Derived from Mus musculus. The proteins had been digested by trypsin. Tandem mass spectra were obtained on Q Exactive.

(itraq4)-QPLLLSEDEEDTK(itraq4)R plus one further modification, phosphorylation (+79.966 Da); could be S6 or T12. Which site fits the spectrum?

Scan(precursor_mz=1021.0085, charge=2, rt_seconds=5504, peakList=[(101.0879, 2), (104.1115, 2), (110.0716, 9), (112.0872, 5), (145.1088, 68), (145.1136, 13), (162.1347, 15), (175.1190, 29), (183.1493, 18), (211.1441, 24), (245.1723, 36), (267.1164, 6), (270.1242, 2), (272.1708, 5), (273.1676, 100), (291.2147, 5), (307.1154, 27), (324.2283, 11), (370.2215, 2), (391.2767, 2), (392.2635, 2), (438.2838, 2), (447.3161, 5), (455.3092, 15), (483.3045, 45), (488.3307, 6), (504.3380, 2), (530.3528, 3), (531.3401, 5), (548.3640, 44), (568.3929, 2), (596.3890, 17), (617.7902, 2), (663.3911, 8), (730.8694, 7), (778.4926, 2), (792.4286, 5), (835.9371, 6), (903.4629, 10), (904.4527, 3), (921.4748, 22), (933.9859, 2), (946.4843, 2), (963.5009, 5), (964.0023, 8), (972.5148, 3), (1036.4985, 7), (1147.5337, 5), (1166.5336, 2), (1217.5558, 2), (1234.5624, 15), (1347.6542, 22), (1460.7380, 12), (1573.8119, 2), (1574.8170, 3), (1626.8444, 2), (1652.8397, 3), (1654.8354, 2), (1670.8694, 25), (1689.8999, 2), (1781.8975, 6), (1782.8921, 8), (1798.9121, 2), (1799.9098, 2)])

It is S6, and not T12, that fits y3 at 548.3640, y4 at 663.3911 and y6 at 921.4748. The modified site is S6, giving (itraq4)-QPLLLS(ph)EDEEDTK(itraq4)R.

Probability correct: 99%
Fragment matches:
| m/z | ion |
|---|---|
| 112.0872 | R-NH3 immonium |
| 145.1088 | intact tag |
| 175.1190 | y1 |
| 183.1493 | internal PL-CO |
| 211.1441 | internal PL |
| 245.1723 | a1 |
| 273.1676 | b1 |
| 324.2283 | internal PLL |
| 370.2215 | b2 |
| 447.3161 | y2 |
| 455.3092 | a3 |
| 483.3045 | b3 |
| 530.3528 | y3-H2O |
| 531.3401 | y3-NH3 |
| 548.3640 | y3 |
| 568.3929 | a4 |
| 596.3890 | b4 |
| 617.7902 | y9-H3PO4++ |
| 663.3911 | y4 |
| 730.8694 | y11-H3PO4++ |
| 778.4926 | b6-H3PO4 |
| 792.4286 | y5 |
| 835.9371 | y13-H3PO4++ |
| 903.4629 | y6-H2O |
| 904.4527 | y6-NH3 |
| 921.4748 | y6 |
| 1036.4985 | y7 |
| 1147.5337 | y8-H2O |
| 1234.5624 | y9-H3PO4 |
| 1347.6542 | y10-H3PO4 |
| 1460.7380 | y11-H3PO4 |
| 1573.8119 | y12-H3PO4 |
| 1574.8170 | y12-H3PO4 isotope |
| 1670.8694 | y13-H3PO4 |